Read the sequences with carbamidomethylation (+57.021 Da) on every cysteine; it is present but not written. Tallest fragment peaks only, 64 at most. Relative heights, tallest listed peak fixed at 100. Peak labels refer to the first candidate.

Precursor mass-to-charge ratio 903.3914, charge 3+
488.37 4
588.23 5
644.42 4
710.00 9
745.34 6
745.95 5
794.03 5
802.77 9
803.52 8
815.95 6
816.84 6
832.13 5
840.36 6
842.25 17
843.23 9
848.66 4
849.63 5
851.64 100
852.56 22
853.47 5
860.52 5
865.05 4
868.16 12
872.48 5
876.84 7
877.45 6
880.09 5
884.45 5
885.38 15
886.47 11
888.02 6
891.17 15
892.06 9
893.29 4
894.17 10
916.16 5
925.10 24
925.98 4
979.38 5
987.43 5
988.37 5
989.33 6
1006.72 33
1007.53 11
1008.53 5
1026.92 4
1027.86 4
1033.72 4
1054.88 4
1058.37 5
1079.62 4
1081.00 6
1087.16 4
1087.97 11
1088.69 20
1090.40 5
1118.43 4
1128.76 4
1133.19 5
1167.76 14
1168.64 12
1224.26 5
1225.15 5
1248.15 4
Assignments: 644.42 is y6, 710.00 is y13++, 745.34 is y14++, 802.77 is y15++, 803.52 is b13++, 851.64 is y16++, 925.10 is y17++, 988.37 is y9, 1006.72 is y18++, 1087.97 is y19++, 1167.76 is y20++
Suggested sequence: EMLCYYFPDASNNDEKSPVSEGR [firm]
Formula: C115H170N30O42S2 | Monoisotopic mass: 2707.1530 Da | Matched intensity: 38% | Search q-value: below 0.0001 | Observed mass: 2707.152 Da | Residues whose order the peaks leave open: E1-L3, S11-N13, E15-S17, P18-R23

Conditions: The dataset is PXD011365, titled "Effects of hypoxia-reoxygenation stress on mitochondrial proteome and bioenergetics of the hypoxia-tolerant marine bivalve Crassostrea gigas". Sample: Magallana gigas. Recorded for this sample: material: gill mitochondria; extract: phosphoprotein-enriched mitochondrial proteins. Peptides were produced with trypsin as the protease. Low-resolution MS/MS; allow 0.5 m/z on fragment masses.